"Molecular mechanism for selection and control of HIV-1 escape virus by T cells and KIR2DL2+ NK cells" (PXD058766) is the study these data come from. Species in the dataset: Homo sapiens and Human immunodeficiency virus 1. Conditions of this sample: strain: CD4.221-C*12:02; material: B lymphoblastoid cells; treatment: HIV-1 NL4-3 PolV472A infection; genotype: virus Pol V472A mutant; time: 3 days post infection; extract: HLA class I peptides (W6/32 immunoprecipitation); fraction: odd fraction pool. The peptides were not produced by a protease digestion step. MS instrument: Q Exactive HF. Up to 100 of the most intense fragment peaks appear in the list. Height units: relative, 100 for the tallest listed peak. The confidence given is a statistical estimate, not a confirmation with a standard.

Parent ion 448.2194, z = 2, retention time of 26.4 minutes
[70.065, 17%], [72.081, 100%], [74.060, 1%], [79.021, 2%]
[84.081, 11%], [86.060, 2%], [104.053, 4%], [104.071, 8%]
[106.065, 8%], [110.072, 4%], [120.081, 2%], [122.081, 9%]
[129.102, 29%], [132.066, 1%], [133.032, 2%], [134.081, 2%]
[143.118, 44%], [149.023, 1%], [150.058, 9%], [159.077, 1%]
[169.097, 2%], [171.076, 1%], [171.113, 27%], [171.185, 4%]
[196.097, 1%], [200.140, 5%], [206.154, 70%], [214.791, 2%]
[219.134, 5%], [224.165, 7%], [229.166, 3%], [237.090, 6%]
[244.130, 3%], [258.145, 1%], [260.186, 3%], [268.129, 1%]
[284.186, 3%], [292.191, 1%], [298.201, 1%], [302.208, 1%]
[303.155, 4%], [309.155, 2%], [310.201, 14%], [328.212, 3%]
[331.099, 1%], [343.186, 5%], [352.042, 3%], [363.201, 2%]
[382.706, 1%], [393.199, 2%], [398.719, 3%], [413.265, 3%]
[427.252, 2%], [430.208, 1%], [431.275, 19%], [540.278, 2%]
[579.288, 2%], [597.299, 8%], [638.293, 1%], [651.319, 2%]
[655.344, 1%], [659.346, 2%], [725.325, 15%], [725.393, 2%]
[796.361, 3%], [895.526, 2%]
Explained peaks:
  72.08 immonium V
  104.05 immonium M
  143.12 a2
  150.06 y1
  159.08 internal-AS
  171.11 b2
  237.09 y2
  258.15 b3
  638.29 y6
  659.35 b7
  725.33 y7
  796.36 y8
Shortlist:
#1 VASSRSASM, 98%
Modified residues: none
Molecular formula: C34H62N12O14S
Explained intensity: 42%
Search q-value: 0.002
Measured neutral mass: 894.424 Da
Order not fixed by the main ion series: S4-A7